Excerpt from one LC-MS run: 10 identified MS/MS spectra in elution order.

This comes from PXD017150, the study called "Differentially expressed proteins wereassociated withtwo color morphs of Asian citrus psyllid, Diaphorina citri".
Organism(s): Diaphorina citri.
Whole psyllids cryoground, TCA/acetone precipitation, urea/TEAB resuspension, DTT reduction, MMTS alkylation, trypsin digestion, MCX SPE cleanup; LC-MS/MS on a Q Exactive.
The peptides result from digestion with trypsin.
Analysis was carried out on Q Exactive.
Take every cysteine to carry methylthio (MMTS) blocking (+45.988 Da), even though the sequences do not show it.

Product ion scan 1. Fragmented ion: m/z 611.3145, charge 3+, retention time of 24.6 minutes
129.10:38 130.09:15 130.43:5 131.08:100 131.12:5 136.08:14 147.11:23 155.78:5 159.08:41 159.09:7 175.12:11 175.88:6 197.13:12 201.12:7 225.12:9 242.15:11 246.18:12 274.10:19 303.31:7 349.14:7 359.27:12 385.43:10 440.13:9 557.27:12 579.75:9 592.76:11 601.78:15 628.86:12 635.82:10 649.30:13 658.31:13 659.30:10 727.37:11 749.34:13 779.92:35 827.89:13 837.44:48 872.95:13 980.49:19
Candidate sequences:
* SADSSQGFRGEHTLLVK [0.90]
Formula: C78H126N24O27; Error: -0.4 ppm; Explained intensity: 57%; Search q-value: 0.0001; Organism: Diaphorina citri
Peak identities:
129.10 → y1-H2O
130.09 → y1-NH3
131.08 → a2
147.11 → y1
159.08 → b2
246.18 → y2
274.10 → b3
359.27 → y3
628.86 → y11++
779.92 → y14++
837.44 → y15++
872.95 → y16++

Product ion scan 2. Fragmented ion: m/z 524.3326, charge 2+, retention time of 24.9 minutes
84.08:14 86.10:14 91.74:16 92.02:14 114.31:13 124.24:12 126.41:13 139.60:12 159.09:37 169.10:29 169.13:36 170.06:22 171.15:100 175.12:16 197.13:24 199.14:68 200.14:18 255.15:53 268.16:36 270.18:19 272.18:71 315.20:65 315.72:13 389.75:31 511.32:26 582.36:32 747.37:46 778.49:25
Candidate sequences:
* VVAPVAPVPAK [0.99]
Formula: C50H86N12O12; Error: +1.7 ppm; Explained intensity: 58%; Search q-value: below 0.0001; Organism: Diaphorina citri
Peak identities:
84.08 → imm K-NH3
169.10 → int. AP
169.13 → int. PV-CO
171.15 → a2
197.13 → int. PV
199.14 → b2
268.16 → int. VAP
270.18 → b3
315.20 → y3
389.75 → y8++
511.32 → y5
582.36 → y6
778.49 → y8

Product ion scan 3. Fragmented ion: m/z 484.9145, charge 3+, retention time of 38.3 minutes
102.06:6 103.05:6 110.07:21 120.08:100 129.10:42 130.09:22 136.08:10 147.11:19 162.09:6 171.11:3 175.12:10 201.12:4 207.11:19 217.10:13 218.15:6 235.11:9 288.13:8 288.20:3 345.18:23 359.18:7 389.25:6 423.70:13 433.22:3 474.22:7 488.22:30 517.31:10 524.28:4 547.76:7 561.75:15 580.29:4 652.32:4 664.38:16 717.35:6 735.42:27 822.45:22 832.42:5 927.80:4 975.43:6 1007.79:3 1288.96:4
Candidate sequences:
* FREFHEEFLAK [0.99]
Formula: C69H97N17O18; Error: +1.3 ppm; Explained intensity: 57%; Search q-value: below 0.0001; Organism: Diaphorina citri
Peak identities:
102.06 → imm E
110.07 → imm H
120.08 → imm F
129.10 → y1-H2O
130.09 → y1-NH3
147.11 → y1
201.12 → y2-NH3
218.15 → y2
359.18 → b5++
423.70 → b6++
433.22 → b3
488.22 → b7++
561.75 → b8++
580.29 → b4
717.35 → b5
975.43 → b7
Probable second peptide in the scan: FSAFQTLR [z=2] - y1 175.12, b2 235.11, y2 288.20, y3 389.25, y4 517.31, y5 664.38, y6 735.42, y7 822.45

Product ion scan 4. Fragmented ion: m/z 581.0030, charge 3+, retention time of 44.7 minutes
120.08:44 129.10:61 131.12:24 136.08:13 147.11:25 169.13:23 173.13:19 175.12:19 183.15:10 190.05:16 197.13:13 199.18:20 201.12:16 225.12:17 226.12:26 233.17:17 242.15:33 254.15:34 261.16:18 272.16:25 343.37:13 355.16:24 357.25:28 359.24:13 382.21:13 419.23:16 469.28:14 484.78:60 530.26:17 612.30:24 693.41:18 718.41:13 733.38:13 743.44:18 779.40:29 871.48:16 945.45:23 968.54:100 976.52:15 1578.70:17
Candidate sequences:
* IQASLFLPQEEKPLK [0.90]
Formula: C81H133N19O23; Error: +2.9 ppm; Explained intensity: 56%; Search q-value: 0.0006; Organism: Diaphorina citri
Peak identities:
120.08 → imm F
129.10 → y1-H2O
147.11 → y1
225.12 → b2-NH3
242.15 → b2
254.15 → int. ASL-H2O
272.16 → int. ASL
355.16 → int. PQE
357.25 → y3
382.21 → b4-H2O
419.23 → int. ASLF
484.78 → y8++
612.30 → int. PQEEK
743.44 → y6
871.48 → y7
968.54 → y8

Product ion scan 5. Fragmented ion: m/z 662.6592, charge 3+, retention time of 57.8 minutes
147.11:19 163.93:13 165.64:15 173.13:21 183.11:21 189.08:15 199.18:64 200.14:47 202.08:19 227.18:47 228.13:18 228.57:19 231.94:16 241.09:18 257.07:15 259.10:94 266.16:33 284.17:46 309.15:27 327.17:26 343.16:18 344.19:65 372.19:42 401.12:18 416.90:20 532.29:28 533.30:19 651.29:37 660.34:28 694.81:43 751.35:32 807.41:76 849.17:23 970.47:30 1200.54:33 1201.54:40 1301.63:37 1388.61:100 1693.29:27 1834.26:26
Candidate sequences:
* GSNILISTDDYFQTFHK [0.99]
Formula: C90H132N22O29; Error: +1.4 ppm; Explained intensity: 72%; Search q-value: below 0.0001; Organism: Diaphorina citri
Peak identities:
147.11 → y1
199.18 → int. IL-CO
200.14 → int. NI-CO
202.08 → int. SN
227.18 → int. IL
228.13 → int. NI
241.09 → b3-H2O
259.10 → b3
266.16 → y2-H2O
284.17 → y2
344.19 → a4
372.19 → b4
532.29 → y4
651.29 → y10++
660.34 → y5
694.81 → y11++
751.35 → y12++
807.41 → y6
970.47 → y7
1200.54 → y9
1201.54 → y9 isotope
1388.61 → y11

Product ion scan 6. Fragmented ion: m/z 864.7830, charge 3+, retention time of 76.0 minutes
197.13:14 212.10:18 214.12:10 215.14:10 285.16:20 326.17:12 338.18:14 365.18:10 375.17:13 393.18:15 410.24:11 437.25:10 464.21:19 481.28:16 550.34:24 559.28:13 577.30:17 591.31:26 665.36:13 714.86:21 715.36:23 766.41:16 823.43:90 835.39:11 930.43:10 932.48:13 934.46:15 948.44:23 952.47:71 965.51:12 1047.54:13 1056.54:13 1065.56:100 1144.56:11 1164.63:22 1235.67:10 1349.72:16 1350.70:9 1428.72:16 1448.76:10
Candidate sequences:
* ASAYALQDQPVVNAVIEGTDIVYR [0.99]
Formula: C115H182N30O38; Error: +1.6 ppm; Explained intensity: 81%; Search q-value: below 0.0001; Organism: Diaphorina citri
Peak identities:
197.13 → int. PV
212.10 → b3-H2O
214.12 → int. VN
285.16 → int. VNA
338.18 → y2
365.18 → a4
375.17 → b4-H2O
393.18 → b4
410.24 → int. PVVN
437.25 → y3
464.21 → b5
481.28 → int. PVVNA
550.34 → y4
559.28 → b6-H2O
577.30 → b6
665.36 → y5
766.41 → y6
823.43 → y7
930.43 → b9-H2O
934.46 → y8-H2O
948.44 → b9
952.47 → y8
1047.54 → y9-H2O
1065.56 → y9
1144.56 → b11
1164.63 → y10
1235.67 → y11
1349.72 → y12
1428.72 → b14
1448.76 → y13

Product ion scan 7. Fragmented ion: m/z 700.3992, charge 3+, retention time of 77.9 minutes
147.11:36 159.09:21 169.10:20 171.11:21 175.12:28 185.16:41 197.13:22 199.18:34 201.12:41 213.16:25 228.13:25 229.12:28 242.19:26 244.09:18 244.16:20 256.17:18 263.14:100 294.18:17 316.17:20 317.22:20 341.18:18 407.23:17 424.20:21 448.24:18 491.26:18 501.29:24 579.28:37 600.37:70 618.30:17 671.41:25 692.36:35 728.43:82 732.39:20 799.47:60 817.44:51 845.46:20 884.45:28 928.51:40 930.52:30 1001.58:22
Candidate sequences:
* LVQIEYALAAVEAGAPSVGIK [0.99]
Formula: C96H159N23O29; Error: +4.0 ppm; Explained intensity: 55%; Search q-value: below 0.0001; Organism: Diaphorina citri
Peak identities:
147.11 → y1
169.10 → int. AP
171.11 → int. AV
185.16 → a2
201.12 → int. VE-CO
213.16 → b2
228.13 → int. VQ
229.12 → int. VE
242.19 → y2-H2O
256.17 → int. ALA
317.22 → y3
341.18 → int. PSVG
600.37 → y6
671.41 → y7
728.43 → y8
799.47 → y9
817.44 → b7
928.51 → y10
930.52 → b8

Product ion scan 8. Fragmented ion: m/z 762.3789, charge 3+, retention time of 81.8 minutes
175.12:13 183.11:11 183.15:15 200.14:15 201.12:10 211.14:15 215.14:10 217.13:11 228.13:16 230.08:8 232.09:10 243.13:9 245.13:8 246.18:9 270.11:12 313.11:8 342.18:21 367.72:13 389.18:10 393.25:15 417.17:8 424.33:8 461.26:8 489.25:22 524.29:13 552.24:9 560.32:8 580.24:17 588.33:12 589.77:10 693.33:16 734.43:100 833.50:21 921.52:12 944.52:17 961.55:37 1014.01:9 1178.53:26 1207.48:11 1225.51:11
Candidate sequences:
* DGPFYLDDTNSVQVPLMFVK [0.99]
Formula: C105H157N23O32S; Error: +2.8 ppm; Explained intensity: 70%; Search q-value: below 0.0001
Peak identities:
183.15 → int. PL-CO
200.14 → int. VQ-CO
211.14 → int. PL
228.13 → int. VQ
245.13 → int. LM
246.18 → y2
270.11 → b3
342.18 → int. PLM
367.72 → y6++
389.18 → a4
393.25 → y3
417.17 → b4
489.25 → int. PLMF
524.29 → y4
552.24 → a5
580.24 → b5
693.33 → b6
734.43 → y6
833.50 → y7
944.52 → y8-NH3
961.55 → y8
1207.48 → b11-H2O
1225.51 → b11

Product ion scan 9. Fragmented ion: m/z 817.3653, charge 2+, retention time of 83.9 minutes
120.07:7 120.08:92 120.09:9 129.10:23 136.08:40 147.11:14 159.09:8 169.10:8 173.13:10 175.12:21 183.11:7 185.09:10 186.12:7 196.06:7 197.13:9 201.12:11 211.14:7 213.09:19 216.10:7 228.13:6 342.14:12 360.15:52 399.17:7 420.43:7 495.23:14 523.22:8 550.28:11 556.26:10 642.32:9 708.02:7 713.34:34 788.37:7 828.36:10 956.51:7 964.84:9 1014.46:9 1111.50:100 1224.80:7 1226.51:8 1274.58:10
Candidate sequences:
* DPFYPWDYPMFR [0.99]
Formula: C81H100N16O19S; Error: +5.5 ppm; Explained intensity: 71%; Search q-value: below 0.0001
Peak identities:
120.08 → imm F
136.08 → imm Y
159.09 → imm W
175.12 → y1
185.09 → a2
213.09 → b2
342.14 → b3-H2O
360.15 → b3
399.17 → int. PWD
495.23 → a4
523.22 → b4
550.28 → y4
556.26 → y8++
713.34 → y5
828.36 → y6
1014.46 → y7
1111.50 → y8
1274.58 → y9

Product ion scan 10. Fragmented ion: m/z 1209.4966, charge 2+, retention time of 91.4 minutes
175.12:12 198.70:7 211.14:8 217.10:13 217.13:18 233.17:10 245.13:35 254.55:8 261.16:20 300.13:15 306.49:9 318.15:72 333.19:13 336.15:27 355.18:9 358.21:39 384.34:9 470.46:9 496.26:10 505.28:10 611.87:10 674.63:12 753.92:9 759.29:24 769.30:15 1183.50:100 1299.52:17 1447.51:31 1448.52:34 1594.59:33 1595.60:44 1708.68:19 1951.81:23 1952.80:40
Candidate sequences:
* FSTMPFLFCDPNNVCNYASR [0.90]
Formula: C105H152N26O30S5; Error: +0.6 ppm; Explained intensity: 74%; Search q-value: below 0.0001; Organism: Diaphorina citri
Peak identities:
175.12 → y1
217.10 → b2-H2O
233.17 → int. FL-CO
245.13 → y2-NH3
261.16 → int. FL
318.15 → b3-H2O
333.19 → y3
336.15 → b3
358.21 → int. PFL
496.26 → y4
505.28 → int. PFLF
759.29 → y6
769.30 → int. PFLFCD
1183.50 → y10
1447.51 → y12
1448.52 → y12 isotope
1594.59 → y13
1595.60 → y13 isotope
1951.81 → y16